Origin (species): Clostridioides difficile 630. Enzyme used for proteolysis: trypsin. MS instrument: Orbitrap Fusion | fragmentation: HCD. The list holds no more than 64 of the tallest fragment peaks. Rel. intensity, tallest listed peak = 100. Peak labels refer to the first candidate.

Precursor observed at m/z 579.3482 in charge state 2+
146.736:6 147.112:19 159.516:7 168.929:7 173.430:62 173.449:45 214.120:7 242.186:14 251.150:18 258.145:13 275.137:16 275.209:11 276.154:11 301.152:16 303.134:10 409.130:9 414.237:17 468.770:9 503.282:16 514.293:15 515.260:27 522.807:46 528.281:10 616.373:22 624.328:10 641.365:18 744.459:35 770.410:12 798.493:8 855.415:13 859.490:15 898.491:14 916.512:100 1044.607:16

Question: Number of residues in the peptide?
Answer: Residues: 10.

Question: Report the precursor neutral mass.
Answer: The calculation (m/z − 1.00728) × 2 returns 1156.682 Da.

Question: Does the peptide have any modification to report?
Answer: Yes, as follows: deamidation on N4.

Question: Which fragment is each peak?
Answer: 147.112 = y1, 276.154 = y2, 503.282 = y4, 616.373 = y5, 744.459 = y6, 859.490 = y7, 916.512 = y8, 1044.607 = y9, 522.807 = y9^2, 242.186 = b2, 414.237 = b4, 258.145 = y2-H2O, 898.491 = y8-H2O, 514.293 = y9-NH3^2, 301.152 = KGN[Deamidated] internal

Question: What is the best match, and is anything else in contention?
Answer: IKGN[Deamidated]KINIEK
Estimated probability: 99%
Other possibilities: nothing close

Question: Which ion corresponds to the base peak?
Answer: m/z 916.512 is identified as y8, representing the last 8 residues (GNKINIEK), charge 1+.